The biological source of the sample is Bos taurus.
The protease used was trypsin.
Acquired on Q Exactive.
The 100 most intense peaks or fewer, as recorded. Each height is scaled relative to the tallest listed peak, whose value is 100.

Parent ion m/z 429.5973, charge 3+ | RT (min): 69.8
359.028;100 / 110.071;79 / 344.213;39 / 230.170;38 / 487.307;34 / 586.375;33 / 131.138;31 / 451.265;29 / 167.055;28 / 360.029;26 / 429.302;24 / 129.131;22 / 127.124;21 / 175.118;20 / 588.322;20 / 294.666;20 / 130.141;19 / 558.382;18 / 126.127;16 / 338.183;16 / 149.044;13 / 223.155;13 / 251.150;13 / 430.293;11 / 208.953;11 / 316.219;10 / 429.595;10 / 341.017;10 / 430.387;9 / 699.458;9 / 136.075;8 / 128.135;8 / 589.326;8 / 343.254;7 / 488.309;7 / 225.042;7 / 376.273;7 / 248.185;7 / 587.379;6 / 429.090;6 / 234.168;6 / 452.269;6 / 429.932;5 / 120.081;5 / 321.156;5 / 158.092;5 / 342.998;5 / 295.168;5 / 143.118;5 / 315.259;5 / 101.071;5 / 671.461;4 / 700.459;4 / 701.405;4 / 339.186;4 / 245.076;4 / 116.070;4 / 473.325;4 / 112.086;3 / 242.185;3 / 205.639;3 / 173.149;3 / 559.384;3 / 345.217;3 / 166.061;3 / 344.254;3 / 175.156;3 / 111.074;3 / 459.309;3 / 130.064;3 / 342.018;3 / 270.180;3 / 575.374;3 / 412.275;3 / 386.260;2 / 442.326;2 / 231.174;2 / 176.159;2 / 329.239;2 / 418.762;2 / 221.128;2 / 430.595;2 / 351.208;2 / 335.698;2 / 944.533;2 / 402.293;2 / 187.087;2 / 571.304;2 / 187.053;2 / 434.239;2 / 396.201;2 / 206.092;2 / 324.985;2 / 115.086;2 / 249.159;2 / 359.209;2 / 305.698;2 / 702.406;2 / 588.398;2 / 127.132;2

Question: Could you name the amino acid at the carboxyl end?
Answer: Arginine (R)

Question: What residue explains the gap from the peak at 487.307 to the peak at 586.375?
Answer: Here the gap is 99.068, a match for valine (V) with its residue mass of 99.068.

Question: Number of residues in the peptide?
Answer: It contains 9 residues.

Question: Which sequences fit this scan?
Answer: [+229.1629]-LSGVLHIYR, 0.99

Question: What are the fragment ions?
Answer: 175.118 -> y1 +R, 338.183 -> y2 +Y, 451.265 -> y3 +I, 588.322 -> y4 +H, 294.666 -> y4^2, 701.405 -> y5 +L, 351.208 -> y5^2, 944.533 -> y8 +SGV, 343.254 -> b1 +[+229.1629]-L, 487.307 -> b3 +SG, 586.375 -> b4 +V, 699.458 -> b5 +L, 418.762 -> b6^2 +H, 158.092 -> y1-17, 321.156 -> y2-17, 434.239 -> y3-17, 571.304 -> y4-17, 412.275 -> b2-18, 315.259 -> a1, 402.293 -> a2, 459.309 -> a3, 558.382 -> a4, 671.461 -> a5, 429.595 -> parent^3, 223.155 -> internal LH-28, 251.150 -> internal LH, 270.180 -> internal GVL, 110.071 -> immonium H, 112.086 -> immonium R-17, 136.075 -> immonium Y, 230.170 -> whole tag, 126.127 -> reporter, 127.124 -> reporter, 127.132 -> reporter, 128.135 -> reporter, 129.131 -> reporter, 130.141 -> reporter, 131.138 -> reporter, 111.074 -> immonium H iso1, 231.174 -> whole tag iso1, 295.168 -> y4^2 iso1, 339.186 -> y2 iso1, 344.254 -> b1 iso1, 429.932 -> parent^3 iso1, 452.269 -> y3 iso1, 488.309 -> b3 iso1, 559.384 -> a4 iso1, 587.379 -> b4 iso1, 589.326 -> y4 iso1, 700.459 -> b5 iso1, 702.406 -> y5 iso1

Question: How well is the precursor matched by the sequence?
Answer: Calculation gives m/z 429.5976, hence an error of -0.7 ppm.

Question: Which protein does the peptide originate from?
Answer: Phosphatidylinositol-glycan-specific phospholipase D (GPLD1, P80109), residues 827 to 835.